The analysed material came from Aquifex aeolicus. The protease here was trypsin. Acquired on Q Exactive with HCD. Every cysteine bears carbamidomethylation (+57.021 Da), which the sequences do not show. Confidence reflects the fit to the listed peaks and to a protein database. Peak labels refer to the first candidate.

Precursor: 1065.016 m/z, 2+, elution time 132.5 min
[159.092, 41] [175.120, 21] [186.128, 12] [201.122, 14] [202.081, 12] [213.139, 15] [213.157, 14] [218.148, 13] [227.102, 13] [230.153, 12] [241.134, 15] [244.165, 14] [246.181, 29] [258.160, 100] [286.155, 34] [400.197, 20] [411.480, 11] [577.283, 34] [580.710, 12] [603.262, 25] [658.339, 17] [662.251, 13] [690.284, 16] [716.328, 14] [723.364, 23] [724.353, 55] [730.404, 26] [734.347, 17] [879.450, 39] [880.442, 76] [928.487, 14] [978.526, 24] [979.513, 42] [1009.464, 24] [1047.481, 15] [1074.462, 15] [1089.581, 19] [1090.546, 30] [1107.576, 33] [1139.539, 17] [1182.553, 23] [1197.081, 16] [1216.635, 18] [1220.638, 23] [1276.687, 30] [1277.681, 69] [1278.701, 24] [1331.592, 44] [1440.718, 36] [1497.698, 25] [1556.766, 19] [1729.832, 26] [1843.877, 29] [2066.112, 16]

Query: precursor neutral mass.
Computed: 2128.017 Da. Method: (m/z − 1.00728) × 2.

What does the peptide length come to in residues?
19 residues.

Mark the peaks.
y2 +VK at 246.181, y5 +TN(+0.98)D at 577.283, y6 +F at 724.353, y8 +GV at 880.442, y9 +V at 979.513, y10 +Q at 1107.576, y12 +GL at 1277.681, y16 at 1729.832, y17 +N at 1843.877, b2 +WV at 286.155, b3 +N at 400.197, y10-17 at 1090.546, a2 at 258.160, NS internal at 202.081, immonium W at 159.092

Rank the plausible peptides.
WVNSSDYGLQVGVFTN(+0.98)DVK 95%

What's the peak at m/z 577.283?
You are looking at y5 at m/z 577.283, which corresponds to the last 5 residues (TNDVK), charge 1+.

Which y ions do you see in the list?
y2, y5, y6, y8, y9, y10, y12, y16 and y17.